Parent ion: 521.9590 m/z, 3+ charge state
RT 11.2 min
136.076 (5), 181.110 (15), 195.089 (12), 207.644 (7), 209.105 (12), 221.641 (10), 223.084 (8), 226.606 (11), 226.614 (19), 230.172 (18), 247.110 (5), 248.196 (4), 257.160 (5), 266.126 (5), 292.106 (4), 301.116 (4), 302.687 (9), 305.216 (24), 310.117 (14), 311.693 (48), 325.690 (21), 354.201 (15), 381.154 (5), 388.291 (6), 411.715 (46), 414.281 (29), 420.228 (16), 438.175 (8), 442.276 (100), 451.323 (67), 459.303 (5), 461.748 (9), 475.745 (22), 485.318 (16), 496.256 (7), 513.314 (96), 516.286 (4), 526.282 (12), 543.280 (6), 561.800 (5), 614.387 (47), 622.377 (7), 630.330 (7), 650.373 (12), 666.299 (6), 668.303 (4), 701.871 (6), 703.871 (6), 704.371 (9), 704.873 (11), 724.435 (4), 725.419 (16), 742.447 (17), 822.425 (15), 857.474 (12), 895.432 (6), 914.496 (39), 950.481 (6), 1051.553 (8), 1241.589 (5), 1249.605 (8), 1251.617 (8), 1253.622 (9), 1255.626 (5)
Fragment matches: 136.076 [imm(Y)]; 181.110 [int. AH-CO]; 195.089 [int. HG]; 209.105 [int. AH]; 221.641 [b1++]; 257.160 [b2++]; 266.126 [int. AHG]; 301.116 [int. GDQ]; 305.216 [whole tag]; 310.117 [int. HGD]; 325.690 [b3++]; 354.201 [b4++]; 381.154 [int. AHGD]; 411.715 [b5++]; 414.281 [a1]; 438.175 [int. HGDQ]; 442.276 [b1]; 451.323 [y1]; 475.745 [b6++]; 485.318 [a2]; 513.314 [b2]; 516.286 [precursor-NH3+++]; 526.282 [y6++]; 561.800 [y7++]; 614.387 [y2]; 622.377 [a3]; 650.373 [b3]; 724.435 [y3-H2O]; 725.419 [y3-NH3]; 742.447 [y3]; 822.425 [b5]; 857.474 [y4]; 914.496 [y5]; 950.481 [b6]; 1051.553 [y6]
Match: (tmtpro)-HAHGDQYK(tmtpro) - 99%
PTMs: a TMTpro tag on the N-terminus and a TMTpro tag on K8
Molecular formula: C57[13C]14H108N16[15N]4O19
Calculated monoisotopic mass: 1562.8451 Da
Mass error: +6.5 ppm
Bonds covered: 7 of 7
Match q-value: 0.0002
Organism: Mus musculus
Neutral mass: 1562.855 Da
Order taken from the database: none

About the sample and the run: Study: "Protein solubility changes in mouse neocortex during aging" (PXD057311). The biological material was derived from Mus musculus. The sample: run type: fraction series; material: neocortex; fraction: basic pH fraction 64. Enzyme: trypsin. Which instrument and fragmentation? Orbitrap Exploris 480 and HCD.